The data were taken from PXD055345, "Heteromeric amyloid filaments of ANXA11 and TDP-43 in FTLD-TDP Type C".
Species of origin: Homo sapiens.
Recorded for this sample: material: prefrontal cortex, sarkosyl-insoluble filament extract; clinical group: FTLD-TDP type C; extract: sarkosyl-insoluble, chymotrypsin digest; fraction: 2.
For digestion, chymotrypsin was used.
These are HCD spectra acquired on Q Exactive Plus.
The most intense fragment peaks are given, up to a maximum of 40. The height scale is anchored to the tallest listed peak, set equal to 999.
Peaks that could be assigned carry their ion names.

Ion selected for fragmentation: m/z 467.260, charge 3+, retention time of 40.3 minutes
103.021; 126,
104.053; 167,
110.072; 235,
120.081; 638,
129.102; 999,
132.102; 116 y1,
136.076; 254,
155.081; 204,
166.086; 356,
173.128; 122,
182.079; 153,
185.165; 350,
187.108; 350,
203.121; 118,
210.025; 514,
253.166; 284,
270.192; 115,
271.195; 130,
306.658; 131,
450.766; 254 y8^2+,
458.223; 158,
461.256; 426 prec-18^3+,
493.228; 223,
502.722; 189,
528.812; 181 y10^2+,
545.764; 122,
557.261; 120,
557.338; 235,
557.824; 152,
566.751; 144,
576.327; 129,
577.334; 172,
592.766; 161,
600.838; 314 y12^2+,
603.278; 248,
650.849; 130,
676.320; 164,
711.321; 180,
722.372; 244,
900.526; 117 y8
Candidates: {"QASGGVGERLQKGL": 0.90}
Mods: none
Cleavages seen: 4 of 13
Protein: Carnitine O-acetyltransferase (CRAT, P43155)
Taxon: Homo sapiens
Observed mass: 1398.758 Da
Order not fixed by the main ion series: Q1-A2, S3-G4, G5-V6, G7-G13